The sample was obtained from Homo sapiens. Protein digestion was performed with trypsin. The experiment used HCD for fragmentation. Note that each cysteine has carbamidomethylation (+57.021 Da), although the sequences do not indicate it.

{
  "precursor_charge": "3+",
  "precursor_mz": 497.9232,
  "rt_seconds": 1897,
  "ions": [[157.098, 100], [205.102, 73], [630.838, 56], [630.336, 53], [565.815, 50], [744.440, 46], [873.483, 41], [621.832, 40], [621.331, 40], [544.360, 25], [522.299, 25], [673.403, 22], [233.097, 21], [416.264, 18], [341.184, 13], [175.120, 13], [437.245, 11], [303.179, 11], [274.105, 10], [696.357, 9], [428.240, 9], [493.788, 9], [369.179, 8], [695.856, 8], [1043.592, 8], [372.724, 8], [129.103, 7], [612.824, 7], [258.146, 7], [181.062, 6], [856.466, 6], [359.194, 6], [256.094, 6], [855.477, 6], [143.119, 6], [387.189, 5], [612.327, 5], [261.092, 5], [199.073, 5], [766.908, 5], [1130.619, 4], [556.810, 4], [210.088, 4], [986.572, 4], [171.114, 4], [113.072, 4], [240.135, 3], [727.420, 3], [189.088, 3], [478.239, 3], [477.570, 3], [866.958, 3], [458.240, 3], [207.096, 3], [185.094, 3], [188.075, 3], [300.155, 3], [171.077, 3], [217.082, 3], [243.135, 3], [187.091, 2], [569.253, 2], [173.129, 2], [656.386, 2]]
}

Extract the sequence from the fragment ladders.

The precursor appears at m/z 497.9232 with charge 3+; its neutral mass is 1490.748 Da.

y ladder, read from the C-terminal end, beginning with water plus a proton (19.018):
y1 175.120: +156.102 = R
y2 303.179: +128.059 = Q
y3 416.264: +113.085 = L/I
y4 544.360: +128.096 = K
y5 673.403: +129.043 = E
y6 744.440: +71.037 = A
y7 873.483: +129.043 = E
y8 986.572: +113.089 = L/I
y9 1043.592: +57.020 = G
y10 1130.619: +87.027 = S
Last y ion to MH+: 361.14 = an open gap

These singly charged ions give only part of the sequence: <gap 361.14>SGLEAEKLQR. Mass does not tell L from I, so L stands for either.

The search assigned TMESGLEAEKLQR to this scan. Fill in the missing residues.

TME accounts for the 361.14 gap (calc. 361.131).
Calculated mass 1490.740 Da; observed 1490.748 Da.

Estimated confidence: 99%
Peak annotations:
143.119,internal-GL-CO
171.114,internal-GL
175.120,y1
189.088,internal-ES-CO
199.073,internal-ES-H2O
205.102,a2
217.082,internal-ES
233.097,b2
240.135,internal-EK-H2O
243.135,internal-LE
256.094,internal-ESG-H2O
258.146,internal-EK
261.092,internal-ME
274.105,internal-ESG
300.155,internal-GLE
303.179,y2
372.724,y6(2+)
387.189,internal-ESGL
416.264,y3
428.240,y7-H2O(2+)
437.245,y7(2+)
493.788,y8(2+)
522.299,y9(2+)
544.360,y4
556.810,y10-H2O(2+)
565.815,y10(2+)
621.331,y11-H2O(2+)
621.832,y11-H2O(2+) isotope
630.336,y11(2+)
630.838,y11(2+) isotope
673.403,y5
695.856,y12(2+)
696.357,y12(2+) isotope
727.420,y6-NH3
744.440,y6
855.477,y7-H2O
873.483,y7
986.572,y8
1043.592,y9
1130.619,y10